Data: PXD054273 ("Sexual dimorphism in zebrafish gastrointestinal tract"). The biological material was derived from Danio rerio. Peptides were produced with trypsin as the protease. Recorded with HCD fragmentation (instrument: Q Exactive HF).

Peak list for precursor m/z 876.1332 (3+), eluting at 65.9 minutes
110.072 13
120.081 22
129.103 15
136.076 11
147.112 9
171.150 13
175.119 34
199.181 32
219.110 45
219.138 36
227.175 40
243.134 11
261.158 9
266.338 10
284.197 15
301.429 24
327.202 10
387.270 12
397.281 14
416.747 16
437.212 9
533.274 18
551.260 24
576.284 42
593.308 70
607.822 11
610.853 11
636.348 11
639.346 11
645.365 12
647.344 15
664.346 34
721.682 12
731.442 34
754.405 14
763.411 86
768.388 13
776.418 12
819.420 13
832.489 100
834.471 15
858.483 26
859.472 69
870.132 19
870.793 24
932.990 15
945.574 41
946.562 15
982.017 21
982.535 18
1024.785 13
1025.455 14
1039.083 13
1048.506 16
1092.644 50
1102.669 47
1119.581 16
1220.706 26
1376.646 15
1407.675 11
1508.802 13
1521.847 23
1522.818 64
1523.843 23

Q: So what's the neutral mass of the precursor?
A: Multiplying (m/z − 1.00728) by 3 gives a neutral mass of 2625.378 Da.

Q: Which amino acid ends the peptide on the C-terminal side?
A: Arginine (R).

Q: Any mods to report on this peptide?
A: No, none.

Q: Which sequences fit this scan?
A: LGEHNIVINEGTEQFITSEKVIR
Conf.: 99%

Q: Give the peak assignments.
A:
  832.489 y7
  763.411 b7
  859.472 b8-NH3
  1092.644 y9
  219.110 b4++
  945.574 y8
  664.346 b6
  175.119 y1
  731.442 y6
  858.483 b8-H2O
  1220.706 y10
  551.260 b5
  120.081 immonium F
  982.017 y17++
  870.132 prec-H2O+++
  416.747 y7++
  1119.581 b10
  754.405 y13++
  110.072 immonium H
  776.418 y20+++
  387.270 y3
  636.348 a6
  610.853 y10++
  327.202 int NIV
  437.212 b4
  261.158 int FI